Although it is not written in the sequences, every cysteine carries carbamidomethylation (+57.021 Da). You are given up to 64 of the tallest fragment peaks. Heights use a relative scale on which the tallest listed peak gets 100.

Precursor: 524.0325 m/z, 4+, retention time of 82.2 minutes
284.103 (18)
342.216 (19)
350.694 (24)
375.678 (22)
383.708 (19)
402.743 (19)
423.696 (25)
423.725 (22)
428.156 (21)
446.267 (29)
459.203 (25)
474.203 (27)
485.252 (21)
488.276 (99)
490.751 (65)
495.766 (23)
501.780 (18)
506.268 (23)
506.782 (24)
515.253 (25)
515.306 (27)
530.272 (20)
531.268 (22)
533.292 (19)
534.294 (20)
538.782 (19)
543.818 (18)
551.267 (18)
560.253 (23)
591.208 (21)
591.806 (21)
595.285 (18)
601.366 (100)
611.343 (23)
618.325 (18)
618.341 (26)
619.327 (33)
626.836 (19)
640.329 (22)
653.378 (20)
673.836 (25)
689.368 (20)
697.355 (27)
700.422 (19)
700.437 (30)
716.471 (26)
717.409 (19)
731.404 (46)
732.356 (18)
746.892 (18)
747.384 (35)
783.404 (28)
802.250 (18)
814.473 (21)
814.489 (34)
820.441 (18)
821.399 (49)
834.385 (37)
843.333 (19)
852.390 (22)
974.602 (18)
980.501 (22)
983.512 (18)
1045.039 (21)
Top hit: KCNLHLVDIWNVIEALR
Confidence in the match: highly likely
Modifications: only the fixed ones
Chemical formula: C94H153N27O25S
Monoisotopic mass: 2092.1252 Da
Share of listed intensity explained: 29%
Backbone bonds with an ion: 6 of 16
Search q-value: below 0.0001
Source protein: Dystrobrevin alpha (DTNA, Q9Y4J8)
Residues: 47-63
Organism: Homo sapiens
Neutral mass: 2092.101 Da
Annotated peaks:
  342.216 y3-NH3
  383.708 b6++
  488.276 y4
  490.751 b8++
  538.782 b9-NH3++
  601.366 y5
  640.329 b10++
  697.355 b11++
  700.437 y6
  746.892 b12++
  814.473 y7
  980.501 b8
  983.512 y8-NH3

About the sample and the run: Sample: Homo sapiens. Enzyme: trypsin. These spectra were measured on autoflex.